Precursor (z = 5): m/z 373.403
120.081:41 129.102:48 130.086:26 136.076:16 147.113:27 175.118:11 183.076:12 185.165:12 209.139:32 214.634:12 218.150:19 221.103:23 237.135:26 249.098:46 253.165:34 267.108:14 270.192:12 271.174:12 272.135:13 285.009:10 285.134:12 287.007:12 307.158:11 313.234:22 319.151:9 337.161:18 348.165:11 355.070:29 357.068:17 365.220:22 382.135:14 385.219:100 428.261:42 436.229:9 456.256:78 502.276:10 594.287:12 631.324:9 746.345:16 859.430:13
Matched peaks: y1 +K 147.11 | y2 +A 218.15 | y3 +F 365.22 | y4 +H 502.28 | y5 +E 631.32 | y6 +D 746.35 | y7 +I 859.43 | b2 +LR 270.19 | b3 +D 385.22 | b4 +A 456.26 | y1-H2O 129.10 | y1-NH3 130.09 | y5-H2O++ 307.16 | b2-NH3 253.17 | a4 428.26 | int. HV-CO 209.14 | int. HV 237.14 | int. EH-H2O 249.10 | int. EH 267.11 | int. RD 272.14 | int. HF 285.13 | int. AQH 337.16 | int. DEH 382.14 | int. AQHV 436.23 | immonium F 120.08
Rank 1: LRDALAQHVIDEHFAK, 99%
Modified residues: none | Elemental formula: C83H131N25O24 | Theoretical neutral mass: 1861.9799 Da | Explained intensity: 76%

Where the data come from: Digest: trypsin. Peptides were fragmented with HCD and the spectra were recorded on Q Exactive.